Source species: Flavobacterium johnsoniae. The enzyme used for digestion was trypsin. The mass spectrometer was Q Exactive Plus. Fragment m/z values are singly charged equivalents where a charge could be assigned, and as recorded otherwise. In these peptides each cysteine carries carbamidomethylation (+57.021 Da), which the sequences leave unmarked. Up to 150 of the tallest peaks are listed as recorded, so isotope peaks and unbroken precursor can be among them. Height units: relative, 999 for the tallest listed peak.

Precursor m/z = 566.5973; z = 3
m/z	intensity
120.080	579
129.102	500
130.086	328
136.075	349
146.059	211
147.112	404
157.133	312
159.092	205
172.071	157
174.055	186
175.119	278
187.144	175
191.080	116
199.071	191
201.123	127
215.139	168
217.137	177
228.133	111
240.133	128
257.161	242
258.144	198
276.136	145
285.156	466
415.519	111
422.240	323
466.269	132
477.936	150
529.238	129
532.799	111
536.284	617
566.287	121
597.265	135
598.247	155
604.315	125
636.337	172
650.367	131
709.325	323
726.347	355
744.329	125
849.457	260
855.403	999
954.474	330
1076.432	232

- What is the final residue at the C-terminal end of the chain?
  K = lysine.

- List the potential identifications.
  1. NGLQDSEVEW(kyn)NFQK (high, 90%)

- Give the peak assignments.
  120.08,Imm-F
129.10,y1-H2O
130.09,y1-NH3
147.11,y1
159.09,Imm-W
172.07,b2
257.16,a3
258.14,y2-NH3
276.14,int(FQ)
285.16,b3
422.24,y3
536.28,y4
597.27,b6-H2O
598.25,b6-NH3
709.33,y5-NH3
726.35,y5
744.33,b7
855.40,y6
954.47,y7

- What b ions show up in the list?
  b2, b3 and b7.